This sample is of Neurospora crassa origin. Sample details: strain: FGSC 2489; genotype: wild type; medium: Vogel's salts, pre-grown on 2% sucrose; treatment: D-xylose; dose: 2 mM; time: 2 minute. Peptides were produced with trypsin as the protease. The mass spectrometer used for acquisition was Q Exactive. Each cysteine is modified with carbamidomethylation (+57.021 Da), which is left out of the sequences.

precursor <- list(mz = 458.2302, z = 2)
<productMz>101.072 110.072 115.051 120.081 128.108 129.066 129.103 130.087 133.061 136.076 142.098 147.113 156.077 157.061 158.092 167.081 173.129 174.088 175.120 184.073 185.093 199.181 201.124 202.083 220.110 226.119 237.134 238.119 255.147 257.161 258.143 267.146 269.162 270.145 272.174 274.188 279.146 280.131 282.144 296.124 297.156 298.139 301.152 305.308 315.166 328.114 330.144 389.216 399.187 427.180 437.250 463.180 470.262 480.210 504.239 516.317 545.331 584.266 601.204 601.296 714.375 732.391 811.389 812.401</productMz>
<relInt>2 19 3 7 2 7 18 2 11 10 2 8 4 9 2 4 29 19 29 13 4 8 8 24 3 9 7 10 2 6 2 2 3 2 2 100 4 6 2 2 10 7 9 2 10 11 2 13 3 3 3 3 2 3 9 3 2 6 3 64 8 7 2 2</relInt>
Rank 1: NSLPDDVR
Match confidence: firm, 99%
Modified residues: none
Chemical formula: C37H62N12O15
Theoretical neutral mass: 914.4458 Da
Bond coverage: 6 of 7
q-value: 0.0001
Stretches of unproven order: N1-S2
What each peak is: y2 274.188, y5 601.296, y1 175.120, int SL-CO 173.129, b2 202.083, a2 174.088, y3 389.216, b2-H2O 184.073, int PDD 328.114, b3 315.166, b3-H2O 297.156, y5^2 301.152, y4 504.239, y6 714.375, int SL 201.124, b3-NH3 298.139, y5-NH3 584.266, y2-NH3 257.161, y1-NH3 158.092